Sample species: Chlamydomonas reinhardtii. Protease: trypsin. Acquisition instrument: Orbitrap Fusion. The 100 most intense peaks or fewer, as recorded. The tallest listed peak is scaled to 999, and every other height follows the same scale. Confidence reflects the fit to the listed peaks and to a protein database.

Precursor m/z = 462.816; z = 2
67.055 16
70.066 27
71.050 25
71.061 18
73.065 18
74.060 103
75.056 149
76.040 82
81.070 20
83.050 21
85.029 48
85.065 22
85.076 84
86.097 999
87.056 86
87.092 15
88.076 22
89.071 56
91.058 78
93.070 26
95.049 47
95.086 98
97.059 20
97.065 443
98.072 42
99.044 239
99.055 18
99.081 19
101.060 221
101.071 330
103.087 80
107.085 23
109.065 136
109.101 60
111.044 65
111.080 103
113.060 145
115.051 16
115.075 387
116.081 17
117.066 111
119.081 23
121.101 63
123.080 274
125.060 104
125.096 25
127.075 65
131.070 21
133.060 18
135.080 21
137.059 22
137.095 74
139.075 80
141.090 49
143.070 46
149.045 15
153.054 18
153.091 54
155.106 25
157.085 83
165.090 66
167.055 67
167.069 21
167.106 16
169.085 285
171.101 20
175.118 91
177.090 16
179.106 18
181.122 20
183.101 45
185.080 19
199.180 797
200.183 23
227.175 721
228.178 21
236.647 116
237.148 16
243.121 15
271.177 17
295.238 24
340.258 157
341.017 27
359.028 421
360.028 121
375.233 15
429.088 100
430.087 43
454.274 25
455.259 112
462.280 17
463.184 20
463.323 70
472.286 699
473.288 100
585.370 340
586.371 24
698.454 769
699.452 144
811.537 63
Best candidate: LLLLPSIR - 0.99
Modifications: none
Theoretical neutral mass: 923.6168 Da
Share of listed intensity explained: 47%
Source protein: non-specific serine/threonine protein kinase (CHLRE_05g232750v5, Q6UPR2)
Taxon: Chlamydomonas reinhardtii
Precursor neutral mass: 923.617 Da
Order not shown by the fragments: S6-I7
Fragment assignments:
immonium P: 70.066
immonium L/I: 86.097
y1: 175.118
a2: 199.180
a2 isotope: 200.183
b2: 227.175
b2 isotope: 228.178
y4++: 236.647
y4++ isotope: 237.148
y2-NH3: 271.177
b3: 340.258
y3: 375.233
y4-H2O: 454.274
y4-NH3: 455.259
y4: 472.286
y4 isotope: 473.288
y5: 585.370
y5 isotope: 586.371
y6: 698.454
y6 isotope: 699.452
y7: 811.537